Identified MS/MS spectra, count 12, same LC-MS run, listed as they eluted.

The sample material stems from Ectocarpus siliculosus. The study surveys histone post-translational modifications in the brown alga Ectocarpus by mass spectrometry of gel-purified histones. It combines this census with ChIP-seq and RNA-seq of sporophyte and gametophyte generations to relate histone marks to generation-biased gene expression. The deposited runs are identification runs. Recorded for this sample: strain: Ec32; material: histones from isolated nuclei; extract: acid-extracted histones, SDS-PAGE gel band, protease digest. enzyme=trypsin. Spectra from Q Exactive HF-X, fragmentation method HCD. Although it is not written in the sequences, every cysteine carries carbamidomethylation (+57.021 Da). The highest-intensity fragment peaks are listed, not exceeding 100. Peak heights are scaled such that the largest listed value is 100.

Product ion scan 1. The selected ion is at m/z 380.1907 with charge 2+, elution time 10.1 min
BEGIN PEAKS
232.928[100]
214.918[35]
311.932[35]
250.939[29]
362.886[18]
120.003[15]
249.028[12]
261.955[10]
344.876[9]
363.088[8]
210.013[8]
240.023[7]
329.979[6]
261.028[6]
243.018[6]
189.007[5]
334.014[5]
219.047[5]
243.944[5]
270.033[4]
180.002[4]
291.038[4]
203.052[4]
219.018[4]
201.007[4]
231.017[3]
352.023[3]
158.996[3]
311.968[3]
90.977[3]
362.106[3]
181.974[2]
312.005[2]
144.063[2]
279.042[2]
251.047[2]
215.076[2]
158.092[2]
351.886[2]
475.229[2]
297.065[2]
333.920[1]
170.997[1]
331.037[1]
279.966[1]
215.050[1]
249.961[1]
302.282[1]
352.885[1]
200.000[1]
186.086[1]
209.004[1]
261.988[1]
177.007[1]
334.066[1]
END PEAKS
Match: NAVQGDR
Confidence: 85%
Alternative assignments: another sequence or form [15%]
Intensity explained: 1%
Order not fixed by the main ion series: N1-A2, Q4-R7
Peak labels: 158.092 -> a2, 186.086 -> b2, 475.229 -> y4

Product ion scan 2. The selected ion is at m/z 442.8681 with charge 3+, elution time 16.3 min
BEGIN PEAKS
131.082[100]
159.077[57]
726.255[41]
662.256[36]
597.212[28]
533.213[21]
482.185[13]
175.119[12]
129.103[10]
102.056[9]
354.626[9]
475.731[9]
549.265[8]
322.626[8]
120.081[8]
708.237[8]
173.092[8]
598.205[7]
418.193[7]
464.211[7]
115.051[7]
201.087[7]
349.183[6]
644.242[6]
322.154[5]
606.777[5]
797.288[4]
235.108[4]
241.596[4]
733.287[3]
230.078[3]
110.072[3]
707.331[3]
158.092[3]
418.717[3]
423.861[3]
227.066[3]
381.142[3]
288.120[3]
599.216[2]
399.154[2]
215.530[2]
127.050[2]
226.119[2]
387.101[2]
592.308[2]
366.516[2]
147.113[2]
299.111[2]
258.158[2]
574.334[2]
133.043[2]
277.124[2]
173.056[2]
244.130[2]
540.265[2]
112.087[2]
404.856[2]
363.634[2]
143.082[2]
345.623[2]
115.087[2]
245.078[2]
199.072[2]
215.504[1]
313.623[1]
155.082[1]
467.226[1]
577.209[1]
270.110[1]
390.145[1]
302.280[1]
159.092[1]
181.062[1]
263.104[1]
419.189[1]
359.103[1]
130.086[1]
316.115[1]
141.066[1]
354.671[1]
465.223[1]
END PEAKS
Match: GGDFDKDKDSSR
Confidence: 90%
Alternative assignments: n/a
Intensity explained: 15%
Order not fixed by the main ion series: D5-K6
Peak labels: 112.087 -> R-NH3 immonium, 115.051 -> b2, 120.081 -> F immonium, 158.092 -> y1-NH3, 175.119 -> y1, 230.078 -> b3, 349.183 -> y3, 404.856 -> y10+++, 423.861 -> y11+++, 464.211 -> y4, 475.731 -> y8++, 540.265 -> y9-H2O++, 549.265 -> y9++, 592.308 -> y5, 606.777 -> y10++, 707.331 -> y6

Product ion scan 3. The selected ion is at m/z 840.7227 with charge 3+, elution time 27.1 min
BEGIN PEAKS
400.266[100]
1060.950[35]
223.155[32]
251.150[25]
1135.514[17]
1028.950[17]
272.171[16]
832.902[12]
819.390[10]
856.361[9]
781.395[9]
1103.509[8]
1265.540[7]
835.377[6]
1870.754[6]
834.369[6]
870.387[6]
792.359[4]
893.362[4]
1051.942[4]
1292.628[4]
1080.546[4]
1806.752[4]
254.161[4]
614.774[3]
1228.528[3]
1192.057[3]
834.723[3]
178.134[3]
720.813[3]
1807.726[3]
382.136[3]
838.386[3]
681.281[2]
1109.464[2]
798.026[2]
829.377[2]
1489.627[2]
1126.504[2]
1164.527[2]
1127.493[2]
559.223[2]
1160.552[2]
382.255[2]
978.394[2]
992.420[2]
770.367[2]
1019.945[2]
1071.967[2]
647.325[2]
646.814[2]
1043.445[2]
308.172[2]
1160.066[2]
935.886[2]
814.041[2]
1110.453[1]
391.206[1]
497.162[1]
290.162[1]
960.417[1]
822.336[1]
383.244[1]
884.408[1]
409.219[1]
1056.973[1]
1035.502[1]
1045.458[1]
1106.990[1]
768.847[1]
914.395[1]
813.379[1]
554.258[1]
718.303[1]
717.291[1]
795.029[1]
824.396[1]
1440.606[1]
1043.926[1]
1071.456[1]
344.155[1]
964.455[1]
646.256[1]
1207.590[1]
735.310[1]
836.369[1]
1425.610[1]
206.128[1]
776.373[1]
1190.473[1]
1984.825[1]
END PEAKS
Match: HIGTGGM[+15.9949]ADTRDPDALDHEDPRK
Confidence: 90%
Alternative assignments: n/a
Intensity explained: 70%
Order not fixed by the main ion series: G5-D9, T10-D12, P13-D14, A15-D17, H18-D20, R22-K23
Peak labels: 223.155 -> a2, 251.150 -> b2, 254.161 -> internal-PR, 290.162 -> b3-H2O, 308.172 -> b3, 382.136 -> internal-DHE, 382.255 -> y3-H2O, 383.244 -> y3-NH3, 391.206 -> y6++, 400.266 -> y3, 409.219 -> b4, 497.162 -> internal-DHED, 614.774 -> b12++, 646.814 -> y11++, 720.813 -> b14++, 781.395 -> y6, 792.359 -> b9-CH4SO, 819.390 -> precursor-CH4SO+++, 824.396 -> y14-NH3++, 832.902 -> y14++, 834.723 -> precursor-H2O+++, 856.361 -> b9, 870.387 -> b17++, 1051.942 -> b20-H2O++, 1060.950 -> b20++, 1080.546 -> y9, 1103.509 -> y21-CH4SO++, 1106.990 -> y20++, 1109.464 -> b21++, 1126.504 -> y21-H2O++, 1135.514 -> y21++, 1192.057 -> y22++, 1228.528 -> b12, 1292.628 -> y11, 1440.606 -> b14

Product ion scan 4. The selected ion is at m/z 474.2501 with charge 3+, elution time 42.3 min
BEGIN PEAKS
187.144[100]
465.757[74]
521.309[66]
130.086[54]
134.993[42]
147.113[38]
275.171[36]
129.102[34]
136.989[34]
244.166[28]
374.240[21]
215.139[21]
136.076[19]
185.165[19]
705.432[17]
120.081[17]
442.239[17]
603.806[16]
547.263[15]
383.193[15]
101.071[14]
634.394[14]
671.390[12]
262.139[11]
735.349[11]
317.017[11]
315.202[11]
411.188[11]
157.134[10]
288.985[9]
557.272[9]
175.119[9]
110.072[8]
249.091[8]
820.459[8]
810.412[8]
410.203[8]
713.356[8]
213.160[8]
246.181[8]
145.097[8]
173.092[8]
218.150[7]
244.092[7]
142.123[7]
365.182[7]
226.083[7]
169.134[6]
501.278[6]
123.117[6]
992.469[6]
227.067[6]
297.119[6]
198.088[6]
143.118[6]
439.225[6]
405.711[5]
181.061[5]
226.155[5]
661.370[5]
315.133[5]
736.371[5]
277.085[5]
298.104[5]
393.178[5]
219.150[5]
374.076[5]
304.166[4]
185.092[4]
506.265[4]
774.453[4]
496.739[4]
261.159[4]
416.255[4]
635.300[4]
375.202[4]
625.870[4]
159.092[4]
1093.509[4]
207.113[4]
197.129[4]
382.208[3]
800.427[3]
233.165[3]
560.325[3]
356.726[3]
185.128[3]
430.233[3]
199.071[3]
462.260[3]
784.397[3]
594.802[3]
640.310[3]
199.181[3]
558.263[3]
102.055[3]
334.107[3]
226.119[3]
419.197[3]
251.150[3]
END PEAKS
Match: TILTDNKELMDK
Confidence: 99%
Alternative assignments: n/a
Intensity explained: 29%
Order not fixed by the main ion series: T1-I2
Peak labels: 102.055 -> E immonium, 129.102 -> y1-H2O, 130.086 -> y1-NH3, 147.113 -> y1, 187.144 -> a2, 197.129 -> b2-H2O, 215.139 -> b2, 262.139 -> y2, 382.208 -> y6++, 393.178 -> y3, 439.225 -> y7++, 496.739 -> y8++, 506.265 -> y4, 547.263 -> y9++, 594.802 -> y10-H2O++, 603.806 -> y10++, 635.300 -> y5, 992.469 -> y8, 1093.509 -> y9
Another precursor seems to contribute: QDAIFVGAK, 2+, precursor 474.76. Ions: 218.150 -> y2, 244.092 -> b2, 275.171 -> y3, 315.133 -> b3, 374.240 -> y4, 521.309 -> y5, 634.394 -> y6, 705.432 -> y7, 820.459 -> y8

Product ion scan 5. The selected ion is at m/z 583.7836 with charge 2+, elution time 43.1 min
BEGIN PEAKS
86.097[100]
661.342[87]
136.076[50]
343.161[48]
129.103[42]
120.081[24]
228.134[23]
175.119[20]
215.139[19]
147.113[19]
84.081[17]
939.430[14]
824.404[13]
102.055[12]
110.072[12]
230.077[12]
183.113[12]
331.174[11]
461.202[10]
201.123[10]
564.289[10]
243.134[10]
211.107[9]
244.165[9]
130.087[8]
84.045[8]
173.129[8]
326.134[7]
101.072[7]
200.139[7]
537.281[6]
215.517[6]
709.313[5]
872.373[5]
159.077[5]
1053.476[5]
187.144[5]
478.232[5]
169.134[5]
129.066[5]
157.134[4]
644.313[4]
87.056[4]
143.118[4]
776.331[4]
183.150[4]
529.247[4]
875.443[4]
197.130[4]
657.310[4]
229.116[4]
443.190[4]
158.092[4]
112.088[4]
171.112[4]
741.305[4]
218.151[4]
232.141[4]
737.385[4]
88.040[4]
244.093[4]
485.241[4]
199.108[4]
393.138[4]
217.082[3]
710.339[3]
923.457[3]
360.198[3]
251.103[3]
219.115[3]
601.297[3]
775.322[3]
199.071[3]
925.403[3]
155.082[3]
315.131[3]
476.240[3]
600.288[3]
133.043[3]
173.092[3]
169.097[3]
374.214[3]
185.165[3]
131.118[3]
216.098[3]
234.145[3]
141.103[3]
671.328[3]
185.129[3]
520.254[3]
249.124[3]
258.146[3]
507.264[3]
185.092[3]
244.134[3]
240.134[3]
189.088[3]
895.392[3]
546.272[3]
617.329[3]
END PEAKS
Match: LNDYPGFQGR
Confidence: 99%
Alternative assignments: n/a
Intensity explained: 55%
Order not fixed by the main ion series: none
Peak labels: 84.045 -> Q-NH3 immonium, 86.097 -> L/I immonium, 87.056 -> N immonium, 88.040 -> D immonium, 101.072 -> Q immonium, 112.088 -> R-NH3 immonium, 120.081 -> F immonium, 136.076 -> Y immonium, 155.082 -> internal-PG, 158.092 -> y1-NH3, 175.119 -> y1, 200.139 -> a2, 211.107 -> b2-NH3, 228.134 -> b2, 230.077 -> internal-ND, 232.141 -> y2, 326.134 -> b3-NH3, 331.174 -> y6++, 343.161 -> b3, 360.198 -> y3, 393.138 -> internal-NDY, 507.264 -> y4, 564.289 -> y5, 644.313 -> y6-NH3, 661.342 -> y6, 824.404 -> y7, 939.430 -> y8, 1053.476 -> y9

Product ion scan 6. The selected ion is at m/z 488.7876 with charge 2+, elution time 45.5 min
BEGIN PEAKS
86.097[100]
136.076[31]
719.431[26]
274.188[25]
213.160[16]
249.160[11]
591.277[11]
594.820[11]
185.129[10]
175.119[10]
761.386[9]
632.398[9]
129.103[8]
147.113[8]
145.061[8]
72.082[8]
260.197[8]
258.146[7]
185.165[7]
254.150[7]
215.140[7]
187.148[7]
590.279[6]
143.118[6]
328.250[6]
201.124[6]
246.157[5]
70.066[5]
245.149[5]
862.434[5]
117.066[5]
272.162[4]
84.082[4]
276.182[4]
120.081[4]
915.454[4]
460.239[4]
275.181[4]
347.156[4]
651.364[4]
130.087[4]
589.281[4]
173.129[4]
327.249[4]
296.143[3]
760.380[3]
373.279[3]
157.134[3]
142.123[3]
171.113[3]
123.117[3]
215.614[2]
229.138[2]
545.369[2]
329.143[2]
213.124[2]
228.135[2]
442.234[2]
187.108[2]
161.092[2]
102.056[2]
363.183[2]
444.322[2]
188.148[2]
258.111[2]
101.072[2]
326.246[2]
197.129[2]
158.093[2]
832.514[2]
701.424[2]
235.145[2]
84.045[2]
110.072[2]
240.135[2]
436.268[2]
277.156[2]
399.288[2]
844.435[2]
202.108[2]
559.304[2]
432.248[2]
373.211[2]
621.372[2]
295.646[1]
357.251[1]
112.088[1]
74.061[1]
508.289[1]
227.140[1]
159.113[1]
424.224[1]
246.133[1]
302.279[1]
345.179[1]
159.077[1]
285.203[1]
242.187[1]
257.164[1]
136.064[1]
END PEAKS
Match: SGLSSTALLK
Confidence: 99%
Alternative assignments: n/a
Intensity explained: 38%
Order not fixed by the main ion series: S1-G2
Peak labels: 74.061 -> T immonium, 84.082 -> K-NH3 immonium, 86.097 -> L/I immonium, 117.066 -> a2, 129.103 -> y1-H2O, 130.087 -> y1-NH3, 145.061 -> b2, 147.113 -> y1, 240.135 -> b3-H2O, 242.187 -> y2-H2O, 258.146 -> b3, 260.197 -> y2, 345.179 -> b4, 347.156 -> internal-SSTA, 373.211 -> internal-STAL, 373.279 -> y3, 436.268 -> y9-H2O++, 444.322 -> y4, 545.369 -> y5, 632.398 -> y6, 701.424 -> y7-H2O, 719.431 -> y7, 832.514 -> y8

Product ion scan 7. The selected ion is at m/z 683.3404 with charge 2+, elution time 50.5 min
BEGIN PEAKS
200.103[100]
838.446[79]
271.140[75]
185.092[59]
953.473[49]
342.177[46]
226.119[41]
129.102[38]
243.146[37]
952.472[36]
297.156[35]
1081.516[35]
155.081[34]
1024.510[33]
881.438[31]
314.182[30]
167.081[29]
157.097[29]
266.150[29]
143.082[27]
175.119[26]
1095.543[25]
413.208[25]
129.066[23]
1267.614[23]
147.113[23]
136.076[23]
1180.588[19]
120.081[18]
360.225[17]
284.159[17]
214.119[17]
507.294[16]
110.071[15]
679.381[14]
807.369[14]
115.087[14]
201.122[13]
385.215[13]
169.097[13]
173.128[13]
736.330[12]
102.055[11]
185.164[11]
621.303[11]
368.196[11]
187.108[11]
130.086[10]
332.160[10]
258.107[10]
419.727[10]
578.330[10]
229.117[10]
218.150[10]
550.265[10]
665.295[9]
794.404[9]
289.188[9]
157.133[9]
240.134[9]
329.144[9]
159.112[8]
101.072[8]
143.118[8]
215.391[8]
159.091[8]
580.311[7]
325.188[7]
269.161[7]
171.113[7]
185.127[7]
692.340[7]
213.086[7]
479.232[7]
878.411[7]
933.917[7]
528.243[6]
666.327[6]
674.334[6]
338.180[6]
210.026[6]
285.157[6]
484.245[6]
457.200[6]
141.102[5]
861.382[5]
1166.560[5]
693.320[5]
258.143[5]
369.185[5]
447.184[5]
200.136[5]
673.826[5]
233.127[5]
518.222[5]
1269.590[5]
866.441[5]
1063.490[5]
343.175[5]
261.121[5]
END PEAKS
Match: AGAAAADPYAFAAAK
Confidence: 99%
Alternative assignments: n/a
Intensity explained: 47%
Order not fixed by the main ion series: A1-G2, P8-Y9
Peak labels: 101.072 -> a2, 120.081 -> F immonium, 129.066 -> b2, 129.102 -> y1-H2O, 130.086 -> y1-NH3, 136.076 -> Y immonium, 147.113 -> y1, 200.103 -> b3, 201.122 -> y2-NH3, 214.119 -> internal-AAA, 218.150 -> y2, 243.146 -> a4, 258.107 -> internal-AAD, 271.140 -> b4, 285.157 -> internal-AAAA, 289.188 -> y3, 314.182 -> a5, 329.144 -> internal-AAAD, 332.160 -> internal-PYA, 342.177 -> b5, 360.225 -> y4, 419.727 -> y8++, 479.232 -> internal-PYAF, 507.294 -> y5, 528.243 -> b7, 550.265 -> internal-PYAFA, 578.330 -> y6, 621.303 -> internal-PYAFAA, 674.334 -> precursor-H2O++, 838.446 -> y8, 953.473 -> y9, 1024.510 -> y10, 1095.543 -> y11

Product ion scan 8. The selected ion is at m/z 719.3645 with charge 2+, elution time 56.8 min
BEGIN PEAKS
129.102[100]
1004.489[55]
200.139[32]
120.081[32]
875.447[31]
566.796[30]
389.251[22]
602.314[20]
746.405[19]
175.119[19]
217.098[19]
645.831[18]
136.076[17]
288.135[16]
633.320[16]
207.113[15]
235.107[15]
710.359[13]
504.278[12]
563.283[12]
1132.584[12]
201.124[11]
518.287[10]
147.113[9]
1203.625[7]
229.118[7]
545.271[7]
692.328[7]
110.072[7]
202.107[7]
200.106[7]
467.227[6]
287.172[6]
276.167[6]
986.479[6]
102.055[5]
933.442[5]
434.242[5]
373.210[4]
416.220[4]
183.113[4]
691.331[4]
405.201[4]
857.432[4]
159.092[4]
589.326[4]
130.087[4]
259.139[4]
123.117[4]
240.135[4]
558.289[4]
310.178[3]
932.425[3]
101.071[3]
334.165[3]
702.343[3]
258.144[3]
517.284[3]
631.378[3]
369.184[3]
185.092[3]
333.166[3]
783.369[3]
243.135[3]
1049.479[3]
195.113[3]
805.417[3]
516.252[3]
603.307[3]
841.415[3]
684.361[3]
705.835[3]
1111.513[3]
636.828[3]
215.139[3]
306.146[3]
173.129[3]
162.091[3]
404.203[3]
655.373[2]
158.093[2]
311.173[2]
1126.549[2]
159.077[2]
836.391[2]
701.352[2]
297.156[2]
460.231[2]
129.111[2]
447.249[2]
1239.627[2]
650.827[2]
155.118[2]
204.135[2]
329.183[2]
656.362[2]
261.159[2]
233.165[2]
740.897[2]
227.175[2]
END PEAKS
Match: FSAKEELEDLTR
Confidence: 99%
Alternative assignments: n/a
Intensity explained: 63%
Order not fixed by the main ion series: none
Peak labels: 102.055 -> E immonium, 120.081 -> F immonium, 158.093 -> y1-NH3, 159.077 -> internal-SA, 175.119 -> y1, 200.139 -> internal-AK, 201.124 -> internal-DL-CO, 207.113 -> a2, 215.139 -> internal-LT, 217.098 -> b2-H2O, 229.118 -> internal-DL, 235.107 -> b2, 240.135 -> internal-KE-H2O, 243.135 -> internal-EL, 258.144 -> internal-KE, 259.139 -> y2-NH3, 276.167 -> y2, 287.172 -> internal-SAK, 288.135 -> b3-H2O, 306.146 -> b3, 311.173 -> internal-AKE-H2O, 329.183 -> internal-AKE, 389.251 -> y3, 434.242 -> b4, 504.278 -> y4, 545.271 -> b5-H2O, 563.283 -> b5, 566.796 -> y9++, 602.314 -> y10++, 633.320 -> y5, 636.828 -> y11-H2O++, 645.831 -> y11++, 692.328 -> b6, 710.359 -> precursor-H2O++, 746.405 -> y6, 805.417 -> b7, 857.432 -> y7-H2O, 875.447 -> y7, 986.479 -> y8-H2O, 1004.489 -> y8, 1049.479 -> b9, 1132.584 -> y9, 1203.625 -> y10

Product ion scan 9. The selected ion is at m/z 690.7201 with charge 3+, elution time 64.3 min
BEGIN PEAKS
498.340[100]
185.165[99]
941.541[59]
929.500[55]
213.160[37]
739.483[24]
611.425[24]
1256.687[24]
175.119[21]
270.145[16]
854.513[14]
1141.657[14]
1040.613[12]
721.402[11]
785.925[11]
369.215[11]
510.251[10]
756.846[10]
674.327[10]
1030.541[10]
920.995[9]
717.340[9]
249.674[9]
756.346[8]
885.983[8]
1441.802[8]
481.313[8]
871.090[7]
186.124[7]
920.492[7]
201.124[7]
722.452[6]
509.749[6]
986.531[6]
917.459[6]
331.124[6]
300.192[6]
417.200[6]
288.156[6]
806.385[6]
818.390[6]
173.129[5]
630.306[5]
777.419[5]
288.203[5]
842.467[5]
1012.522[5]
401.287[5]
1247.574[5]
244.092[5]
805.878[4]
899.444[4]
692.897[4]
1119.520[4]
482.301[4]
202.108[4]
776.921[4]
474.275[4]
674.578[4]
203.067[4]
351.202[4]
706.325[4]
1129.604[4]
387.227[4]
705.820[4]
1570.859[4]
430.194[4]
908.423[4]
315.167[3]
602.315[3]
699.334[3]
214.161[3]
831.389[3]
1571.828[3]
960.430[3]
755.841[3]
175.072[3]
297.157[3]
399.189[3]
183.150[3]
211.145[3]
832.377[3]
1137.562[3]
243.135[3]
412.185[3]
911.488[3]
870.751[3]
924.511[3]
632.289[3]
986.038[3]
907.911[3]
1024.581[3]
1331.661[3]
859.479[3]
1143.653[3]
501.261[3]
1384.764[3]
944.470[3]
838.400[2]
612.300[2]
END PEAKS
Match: VISSIEGKDTVSDQLPLIR
Confidence: 99%
Alternative assignments: n/a
Intensity explained: 78%
Order not fixed by the main ion series: none
Peak labels: 173.129 -> internal-IS-CO, 175.072 -> internal-SS, 175.119 -> y1, 183.150 -> internal-LP-CO, 185.165 -> a2, 186.124 -> internal-GK, 201.124 -> internal-IS, 203.067 -> internal-SD, 211.145 -> internal-LP, 213.160 -> b2, 243.135 -> internal-IE, 244.092 -> internal-DQ, 249.674 -> y4++, 270.145 -> internal-ISS-H2O, 288.156 -> internal-ISS, 288.203 -> y2, 297.157 -> internal-EGK-H2O, 300.192 -> b3, 315.167 -> internal-EGK, 331.124 -> internal-SDQ, 369.215 -> b4-H2O, 387.227 -> b4, 401.287 -> y3, 417.200 -> internal-SSIE, 430.194 -> internal-EGKD, 481.313 -> y4-NH3, 482.301 -> b5-H2O, 498.340 -> y4, 611.425 -> y5, 692.897 -> y12++, 721.402 -> y13++, 722.452 -> y6-NH3, 739.483 -> y6, 776.921 -> y14-H2O++, 777.419 -> y14-NH3++, 785.925 -> y14++, 842.467 -> y15++, 854.513 -> y7, 885.983 -> y16++, 911.488 -> b9-H2O, 920.492 -> y17-H2O++, 920.995 -> y17-NH3++, 924.511 -> y8-NH3, 929.500 -> b9, 941.541 -> y8, 986.038 -> y18++, 1012.522 -> b10-H2O, 1030.541 -> b10, 1040.613 -> y9, 1129.604 -> b11, 1141.657 -> y10, 1256.687 -> y11, 1331.661 -> b13, 1441.802 -> y13, 1570.859 -> y14

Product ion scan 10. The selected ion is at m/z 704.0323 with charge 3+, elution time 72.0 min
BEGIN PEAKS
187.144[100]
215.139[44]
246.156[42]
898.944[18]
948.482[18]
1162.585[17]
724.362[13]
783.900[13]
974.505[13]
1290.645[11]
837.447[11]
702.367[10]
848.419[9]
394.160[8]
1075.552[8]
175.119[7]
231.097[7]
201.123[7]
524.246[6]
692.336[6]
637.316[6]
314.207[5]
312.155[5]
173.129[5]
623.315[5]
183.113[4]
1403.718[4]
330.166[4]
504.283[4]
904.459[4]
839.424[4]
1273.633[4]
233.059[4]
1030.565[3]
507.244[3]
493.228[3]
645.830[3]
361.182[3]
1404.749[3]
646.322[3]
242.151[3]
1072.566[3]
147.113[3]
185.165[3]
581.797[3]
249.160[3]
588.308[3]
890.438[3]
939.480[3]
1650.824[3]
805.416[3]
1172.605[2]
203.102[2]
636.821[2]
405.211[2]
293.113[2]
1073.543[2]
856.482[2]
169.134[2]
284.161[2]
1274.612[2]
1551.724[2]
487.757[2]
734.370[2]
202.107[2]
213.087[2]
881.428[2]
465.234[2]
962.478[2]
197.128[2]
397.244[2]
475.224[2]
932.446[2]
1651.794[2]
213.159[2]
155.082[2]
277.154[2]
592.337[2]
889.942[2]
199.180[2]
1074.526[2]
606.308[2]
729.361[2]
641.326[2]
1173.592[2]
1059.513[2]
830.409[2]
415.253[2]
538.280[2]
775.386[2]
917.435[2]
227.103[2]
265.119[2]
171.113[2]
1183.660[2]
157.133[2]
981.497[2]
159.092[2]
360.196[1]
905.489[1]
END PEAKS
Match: TIVTEYLQSTHLTVYDAR
Confidence: 99%
Alternative assignments: n/a
Intensity explained: 81%
Order not fixed by the main ion series: T1-I2
Peak labels: 173.129 -> internal-VT-CO, 175.119 -> y1, 183.113 -> internal-VT-H2O, 185.165 -> internal-IV-CO, 187.144 -> a2, 197.128 -> b2-H2O, 201.123 -> internal-VT, 203.102 -> internal-TE-CO, 213.087 -> internal-TE-H2O, 213.159 -> internal-IV, 215.139 -> b2, 231.097 -> internal-TE, 242.151 -> internal-LQ, 246.156 -> y2, 249.160 -> internal-YL-CO, 265.119 -> internal-EY-CO, 277.154 -> internal-YL, 293.113 -> internal-EY, 312.155 -> internal-VTE-H2O, 314.207 -> b3, 330.166 -> internal-VTE, 361.182 -> y3, 394.160 -> internal-TEY, 397.244 -> b4-H2O, 405.211 -> internal-YLQ, 415.253 -> b4, 487.757 -> y8++, 493.228 -> internal-VTEY, 507.244 -> internal-TEYL, 524.246 -> y4, 538.280 -> y9++, 581.797 -> y10++, 623.315 -> y5, 636.821 -> y11-H2O++, 645.830 -> y11++, 702.367 -> y12++, 724.362 -> y6, 775.386 -> y13-NH3++, 783.900 -> y13++, 837.447 -> y7, 848.419 -> y14++, 889.942 -> y15-H2O++, 890.438 -> y15-NH3++, 898.944 -> y15++, 939.480 -> y16-H2O++, 948.482 -> y16++, 974.505 -> y8, 1075.552 -> y9, 1162.585 -> y10, 1273.633 -> b11, 1290.645 -> y11, 1403.718 -> y12

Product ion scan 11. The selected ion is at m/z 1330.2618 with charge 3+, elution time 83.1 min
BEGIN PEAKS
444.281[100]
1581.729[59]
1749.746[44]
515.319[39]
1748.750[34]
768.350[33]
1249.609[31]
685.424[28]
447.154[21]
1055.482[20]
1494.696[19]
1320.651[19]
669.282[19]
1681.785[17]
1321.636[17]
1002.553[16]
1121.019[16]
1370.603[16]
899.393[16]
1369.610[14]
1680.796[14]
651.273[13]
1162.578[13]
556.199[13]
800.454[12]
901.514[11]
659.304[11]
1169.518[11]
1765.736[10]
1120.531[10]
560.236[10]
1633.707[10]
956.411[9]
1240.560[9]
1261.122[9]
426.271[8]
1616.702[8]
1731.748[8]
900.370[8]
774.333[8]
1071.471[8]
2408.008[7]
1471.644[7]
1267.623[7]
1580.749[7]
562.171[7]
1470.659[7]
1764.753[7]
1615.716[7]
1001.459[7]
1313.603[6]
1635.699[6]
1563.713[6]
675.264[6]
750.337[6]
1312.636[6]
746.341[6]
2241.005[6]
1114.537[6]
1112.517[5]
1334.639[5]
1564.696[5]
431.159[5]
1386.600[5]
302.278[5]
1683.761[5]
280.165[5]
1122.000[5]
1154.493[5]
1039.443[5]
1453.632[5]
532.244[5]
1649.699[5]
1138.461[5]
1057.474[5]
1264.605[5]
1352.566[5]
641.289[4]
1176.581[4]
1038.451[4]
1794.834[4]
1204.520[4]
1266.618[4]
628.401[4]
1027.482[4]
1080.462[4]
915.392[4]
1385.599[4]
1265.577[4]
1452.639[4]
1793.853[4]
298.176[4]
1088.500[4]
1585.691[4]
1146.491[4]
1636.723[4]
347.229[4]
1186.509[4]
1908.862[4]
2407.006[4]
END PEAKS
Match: DDSHTIVMGVNAETYDP[+15.9949]SM[+15.9949]DLVSCASCTTNGLAPTVK
Confidence: 90%
Alternative assignments: n/a
Intensity explained: 49%
Order not fixed by the main ion series: D1-T5, P17-N30, T35-K37
Peak labels: 280.165 -> internal-PTV-H2O, 298.176 -> internal-PTV, 347.229 -> y3, 426.271 -> y4-H2O, 444.281 -> y4, 515.319 -> y5, 556.199 -> b5, 628.401 -> y6, 641.289 -> a6, 651.273 -> b6-H2O, 669.282 -> b6, 685.424 -> y7, 750.337 -> b7-H2O, 768.350 -> b7, 899.393 -> b8, 956.411 -> b9, 1027.482 -> a10, 1055.482 -> b10, 1121.019 -> y21++, 1169.518 -> b11, 1240.560 -> b12, 1352.566 -> b13-NH3, 1369.610 -> b13, 1370.603 -> b13 isotope, 1452.639 -> b14-H2O, 1453.632 -> b14-NH3, 1470.659 -> b14, 1615.716 -> b15-H2O, 1616.702 -> b15-NH3, 1633.707 -> b15, 1748.750 -> b16, 1749.746 -> b16 isotope, 1764.753 -> b33-NH3++, 2241.005 -> y21

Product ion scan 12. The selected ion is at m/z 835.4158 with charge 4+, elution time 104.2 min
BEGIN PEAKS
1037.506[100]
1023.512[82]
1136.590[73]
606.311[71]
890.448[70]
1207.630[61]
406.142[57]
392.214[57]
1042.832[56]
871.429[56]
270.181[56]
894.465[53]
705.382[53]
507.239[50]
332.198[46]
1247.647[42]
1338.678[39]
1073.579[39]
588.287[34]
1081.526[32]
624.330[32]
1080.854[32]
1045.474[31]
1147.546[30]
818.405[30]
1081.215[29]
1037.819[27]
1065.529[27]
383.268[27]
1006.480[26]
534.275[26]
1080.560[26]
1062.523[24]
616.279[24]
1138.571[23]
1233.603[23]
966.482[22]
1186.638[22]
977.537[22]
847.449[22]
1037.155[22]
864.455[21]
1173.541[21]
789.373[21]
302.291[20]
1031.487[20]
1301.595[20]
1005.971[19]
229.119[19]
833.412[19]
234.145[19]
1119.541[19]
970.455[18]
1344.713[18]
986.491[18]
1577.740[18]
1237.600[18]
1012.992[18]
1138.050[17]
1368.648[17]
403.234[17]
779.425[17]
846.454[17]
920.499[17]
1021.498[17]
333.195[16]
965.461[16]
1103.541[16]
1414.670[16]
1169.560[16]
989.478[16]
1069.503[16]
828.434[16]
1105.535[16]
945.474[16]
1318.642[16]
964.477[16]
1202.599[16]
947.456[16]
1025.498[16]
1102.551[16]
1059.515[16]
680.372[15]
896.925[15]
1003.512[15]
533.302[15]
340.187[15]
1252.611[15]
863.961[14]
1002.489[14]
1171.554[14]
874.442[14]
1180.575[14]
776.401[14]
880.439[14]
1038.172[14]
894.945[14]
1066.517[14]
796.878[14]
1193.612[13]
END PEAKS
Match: VINDNFGIKEALMTTVHAM[+15.9949]TATQMVVDGTSK
Confidence: 85%
Alternative assignments: VINDNFGIKEALM[+15.9949]TTVHAMTATQMVVDGTSK [15%]
Intensity explained: 23%
Order not fixed by the main ion series: V1-I2, N3-D4, N5-F6, G7-I8, E10-A11, T15-V16, H17-M19, T20-A21, Q23-M24, G28-T29, S30-K31
Peak labels for the first candidate: 234.145 -> y2, 392.214 -> y4, 507.239 -> y5, 588.287 -> y6-H2O, 606.311 -> y6, 705.382 -> y7, 796.878 -> y15++, 818.405 -> y8-H2O, 896.925 -> y17++, 947.456 -> y18++, 964.477 -> y9, 966.482 -> y27+++, 1012.992 -> y19++, 1042.832 -> y29+++, 1065.529 -> y10, 1069.503 -> y20++, 1119.541 -> y11-NH3, 1169.560 -> y22++, 1233.603 -> y23++, 1237.600 -> y12, 1318.642 -> y25++